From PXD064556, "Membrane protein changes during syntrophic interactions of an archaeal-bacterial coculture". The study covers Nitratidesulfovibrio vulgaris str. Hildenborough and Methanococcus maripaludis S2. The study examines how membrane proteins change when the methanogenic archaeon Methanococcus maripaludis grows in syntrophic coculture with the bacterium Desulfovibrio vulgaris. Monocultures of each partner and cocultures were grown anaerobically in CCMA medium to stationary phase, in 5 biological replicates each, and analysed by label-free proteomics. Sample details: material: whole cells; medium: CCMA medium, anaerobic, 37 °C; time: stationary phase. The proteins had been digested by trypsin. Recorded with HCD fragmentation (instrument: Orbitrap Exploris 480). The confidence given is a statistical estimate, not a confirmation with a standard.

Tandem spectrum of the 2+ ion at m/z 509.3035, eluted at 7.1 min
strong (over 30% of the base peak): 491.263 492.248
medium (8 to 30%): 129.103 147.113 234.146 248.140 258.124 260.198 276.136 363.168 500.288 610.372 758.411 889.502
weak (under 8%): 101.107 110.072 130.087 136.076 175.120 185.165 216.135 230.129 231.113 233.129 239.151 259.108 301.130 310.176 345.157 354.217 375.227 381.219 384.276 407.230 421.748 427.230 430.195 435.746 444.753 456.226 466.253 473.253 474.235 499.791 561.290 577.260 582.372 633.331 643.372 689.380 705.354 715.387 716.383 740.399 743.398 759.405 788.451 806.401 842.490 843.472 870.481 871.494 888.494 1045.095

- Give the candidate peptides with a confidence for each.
  KTVKADDLK
ID confidence: confident

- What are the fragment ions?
  101.107 a1, 129.103 y1-H2O, 130.087 y1-NH3, 147.113 y1, 260.198 y2, 375.227 y3, 500.288 precursor-H2O^2, 561.290 y5, 643.372 b6, 689.380 y6, 740.399 b7-H2O, 758.411 b7, 788.451 y7, 871.494 b8, 889.502 y8

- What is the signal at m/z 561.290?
  m/z 561.290: y5, the last 5 residues (ADDLK), charge 1+.

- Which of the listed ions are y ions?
  y1, y2, y3, y5, y6, y7 and y8.

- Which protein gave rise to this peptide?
  Archaeal histone B (HMmB, Q6LXK3, Methanococcus maripaludis), residues 54 to 62.